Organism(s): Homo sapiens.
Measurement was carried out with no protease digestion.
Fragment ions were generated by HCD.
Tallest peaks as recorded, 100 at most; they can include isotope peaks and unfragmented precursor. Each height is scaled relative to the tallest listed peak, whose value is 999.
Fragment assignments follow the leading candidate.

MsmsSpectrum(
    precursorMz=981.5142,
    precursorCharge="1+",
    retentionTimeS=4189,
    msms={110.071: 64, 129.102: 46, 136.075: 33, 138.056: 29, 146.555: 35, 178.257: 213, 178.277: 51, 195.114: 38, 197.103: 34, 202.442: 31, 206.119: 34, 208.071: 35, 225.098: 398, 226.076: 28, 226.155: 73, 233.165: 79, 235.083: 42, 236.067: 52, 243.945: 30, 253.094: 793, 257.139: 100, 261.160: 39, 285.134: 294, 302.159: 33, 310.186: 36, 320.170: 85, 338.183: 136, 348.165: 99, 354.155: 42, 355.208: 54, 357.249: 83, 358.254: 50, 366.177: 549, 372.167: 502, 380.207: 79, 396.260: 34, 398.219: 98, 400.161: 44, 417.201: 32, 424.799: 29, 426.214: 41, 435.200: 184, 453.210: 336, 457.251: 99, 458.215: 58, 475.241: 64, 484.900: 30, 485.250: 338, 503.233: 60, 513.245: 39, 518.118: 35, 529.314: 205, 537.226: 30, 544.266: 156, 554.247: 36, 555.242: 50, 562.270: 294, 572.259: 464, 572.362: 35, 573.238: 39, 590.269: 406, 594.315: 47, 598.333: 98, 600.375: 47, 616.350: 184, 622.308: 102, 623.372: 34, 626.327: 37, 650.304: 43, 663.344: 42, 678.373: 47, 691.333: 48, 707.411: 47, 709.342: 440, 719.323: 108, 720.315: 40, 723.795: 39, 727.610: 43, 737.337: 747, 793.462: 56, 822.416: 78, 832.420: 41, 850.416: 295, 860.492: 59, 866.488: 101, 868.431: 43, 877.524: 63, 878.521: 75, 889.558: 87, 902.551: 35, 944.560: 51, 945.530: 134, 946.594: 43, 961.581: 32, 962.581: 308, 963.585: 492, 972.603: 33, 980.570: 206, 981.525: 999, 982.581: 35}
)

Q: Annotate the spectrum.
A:
529.314	y4
616.350	y5
866.488	y7
253.094	b2
366.177	b3
453.210	b4
590.269	b5
737.337	b6
850.416	b7
598.333	y5-H2O
435.200	b4-H2O
572.259	b5-H2O
719.323	b6-H2O
225.098	a2
338.183	a3
562.270	a5
709.342	a6
233.165	internal FI-CO
257.139	internal HF-CO
261.160	internal FI
285.134	internal HF
354.155	internal SHF-H2O
372.167	internal SHF
398.219	internal HFI
475.241	internal HISH
485.250	internal ISHF
110.071	imm(H)

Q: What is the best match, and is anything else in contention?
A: DHISHFIL
Probability: 0.99
Close rivals: none in contention

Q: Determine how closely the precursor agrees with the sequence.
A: That is an error of -1.1 ppm, since the calculated m/z is 981.5152.

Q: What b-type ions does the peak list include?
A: b2, b3, b4, b5, b6 and b7.

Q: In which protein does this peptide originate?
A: DNA primase large subunit (PRIM2, P49643), residues 99 to 106.